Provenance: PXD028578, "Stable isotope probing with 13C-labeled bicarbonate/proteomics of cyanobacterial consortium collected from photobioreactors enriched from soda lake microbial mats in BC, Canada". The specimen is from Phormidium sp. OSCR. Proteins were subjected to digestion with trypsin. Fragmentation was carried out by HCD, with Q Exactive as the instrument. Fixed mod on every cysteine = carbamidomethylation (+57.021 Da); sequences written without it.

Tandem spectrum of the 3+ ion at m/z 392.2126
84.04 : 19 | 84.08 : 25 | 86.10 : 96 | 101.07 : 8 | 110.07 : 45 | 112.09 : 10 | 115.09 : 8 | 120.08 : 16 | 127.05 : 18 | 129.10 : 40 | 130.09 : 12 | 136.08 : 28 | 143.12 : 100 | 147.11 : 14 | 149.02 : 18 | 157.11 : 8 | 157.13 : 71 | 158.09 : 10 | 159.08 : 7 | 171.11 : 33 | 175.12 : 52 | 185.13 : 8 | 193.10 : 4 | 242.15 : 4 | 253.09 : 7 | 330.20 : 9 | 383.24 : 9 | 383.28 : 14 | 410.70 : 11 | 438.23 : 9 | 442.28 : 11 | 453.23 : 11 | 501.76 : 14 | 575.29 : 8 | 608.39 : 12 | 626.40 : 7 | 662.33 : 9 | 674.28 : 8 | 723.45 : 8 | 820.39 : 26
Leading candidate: AVAIGTSHGAYK (confidence 0.99)
Modified residues: none
Theoretical neutral mass: 1173.6142 Da
Intensity explained: 66%
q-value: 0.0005
Specificity: one end was not made by the enzyme
Order not shown by the fragments: A1-V2, G5-T6, G9-Y11
Annotated peaks:
147.11  y1+
438.23  y4+
575.29  y5+
662.33  y6+
820.39  y8+
410.70  y8++
171.11  b2+
242.15  b3+
129.10  y1-H2O+
130.09  y1-NH3+
143.12  a2+
157.13  AI-CO internal
159.08  GT internal
185.13  AI internal
84.08  immonium K-NH3
86.10  immonium L/I
110.07  immonium H
136.08  immonium Y